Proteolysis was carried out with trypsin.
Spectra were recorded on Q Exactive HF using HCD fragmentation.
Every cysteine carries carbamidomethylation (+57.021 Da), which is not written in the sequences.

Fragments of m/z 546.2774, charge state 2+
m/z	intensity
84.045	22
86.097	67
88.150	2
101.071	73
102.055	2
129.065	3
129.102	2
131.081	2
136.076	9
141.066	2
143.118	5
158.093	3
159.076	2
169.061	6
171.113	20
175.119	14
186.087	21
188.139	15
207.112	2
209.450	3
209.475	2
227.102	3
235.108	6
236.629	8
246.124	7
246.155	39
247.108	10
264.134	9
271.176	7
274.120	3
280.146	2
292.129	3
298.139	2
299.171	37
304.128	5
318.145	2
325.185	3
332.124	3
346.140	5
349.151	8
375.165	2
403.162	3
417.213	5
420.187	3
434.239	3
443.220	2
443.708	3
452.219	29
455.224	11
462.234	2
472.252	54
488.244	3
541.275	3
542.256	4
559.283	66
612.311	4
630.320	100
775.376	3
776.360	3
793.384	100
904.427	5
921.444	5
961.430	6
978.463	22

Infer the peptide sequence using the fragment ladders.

The precursor, m/z 546.2774 with charge state 2+, has neutral mass 1090.540 Da.

y ladder, starting at 19.018 for water plus a proton, read from the C-terminus:
y1 175.119: +156.101 = R
y2 246.155: +71.036 = A
y4 472.252: +226.097 = possibly E + P (order not shown)
y5 559.283: +87.031 = S
y6 630.320: +71.037 = A
y7 793.384: +163.064 = Y
y8 921.444: +128.060 = Q
y9 978.463: +57.019 = G
Interval from the last y ion to the full peptide (MH+): 113.08 = L/I

The b-ion series, read from the N-terminus, with a start of 1.007 (one proton):
b2 171.113: +170.106 = possibly A + V, or G + L/I (order not shown)
b3 299.171: +128.058 = Q
b4 462.234: +163.063 = Y

Putting the steps together: LGQYAS[226.097 Da]AR. This is not a full sequence. Each L may be isoleucine.

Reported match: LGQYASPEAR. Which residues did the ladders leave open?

PE weighs 226.095, for the gap of 226.097.
Its calculated mass is 1090.541 Da, and the precursor gives 1090.540.

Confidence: confident
Matched peaks:
E-H2O immonium: 84.045
L/I immonium: 86.097
Q immonium: 101.071
E immonium: 102.055
int AS-CO: 131.081
Y immonium: 136.076
int AS-H2O: 141.066
a2: 143.118
y1-NH3: 158.093
int AS: 159.076
b2: 171.113
y1: 175.119
int GQ: 186.087
int YA-CO: 207.112
int PE: 227.102
int YA: 235.108
y2: 246.155
int QY-CO: 264.134
a3: 271.176
y5++: 280.146
int QY: 292.129
int PEA: 298.139
b3: 299.171
int GQY: 349.151
int GQYA: 420.187
a4: 434.239
y8-H2O++: 452.219
y4-NH3: 455.224
b4: 462.234
y4: 472.252
y5-H2O: 541.275
y5-NH3: 542.256
y5: 559.283
y6-H2O: 612.311
y6: 630.320
y7-H2O: 775.376
y7-NH3: 776.360
y7: 793.384
y8: 921.444
y9-NH3: 961.430
y9: 978.463